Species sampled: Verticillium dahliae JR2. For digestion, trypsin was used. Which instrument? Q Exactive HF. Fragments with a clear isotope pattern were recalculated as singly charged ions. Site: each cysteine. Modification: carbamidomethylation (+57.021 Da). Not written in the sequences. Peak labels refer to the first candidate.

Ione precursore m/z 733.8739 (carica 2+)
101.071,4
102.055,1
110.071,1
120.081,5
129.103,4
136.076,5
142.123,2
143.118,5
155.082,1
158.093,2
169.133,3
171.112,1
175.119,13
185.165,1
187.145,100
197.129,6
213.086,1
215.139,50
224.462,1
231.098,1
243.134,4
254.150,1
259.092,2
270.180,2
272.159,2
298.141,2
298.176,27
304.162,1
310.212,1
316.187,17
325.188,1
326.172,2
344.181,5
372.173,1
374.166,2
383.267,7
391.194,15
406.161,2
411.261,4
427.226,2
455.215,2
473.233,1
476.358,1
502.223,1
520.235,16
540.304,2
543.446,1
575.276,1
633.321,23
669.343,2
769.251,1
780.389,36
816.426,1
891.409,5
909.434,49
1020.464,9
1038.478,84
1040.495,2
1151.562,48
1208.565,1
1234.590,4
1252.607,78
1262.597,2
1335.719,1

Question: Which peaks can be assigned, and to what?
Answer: 175.119 y1; 304.162 y2; 391.194 y3; 520.235 y4; 633.321 y5; 780.389 y6; 909.434 y7; 455.215 y7^2; 1038.478 y8; 1151.562 y9; 1252.607 y10; 215.139 b2; 316.187 b3; 158.093 y1-NH3; 374.166 y3-NH3; 502.223 y4-H2O; 1020.464 y8-H2O; 1234.590 y10-H2O; 197.129 b2-H2O; 298.176 b3-H2O; 411.261 b4-H2O; 540.304 b5-H2O; 669.343 b6-H2O; 187.145 a2; 231.098 int EE-CO; 243.134 int LE; 259.092 int EE; 326.172 int TLE-H2O; 344.181 int TLE; 406.161 int EEF; 102.055 E immonium; 120.081 F immonium

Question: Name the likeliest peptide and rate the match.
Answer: TLTLEEFLESER
Posterior probability: 99%
Also possible: none

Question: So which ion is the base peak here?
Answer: The m/z 187.145 peak is a2, meaning the first 2 residues (TL), charge 1+, minus CO.

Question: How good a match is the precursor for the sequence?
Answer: Compared with the calculated m/z (733.8723), the error amounts to +2.2 ppm.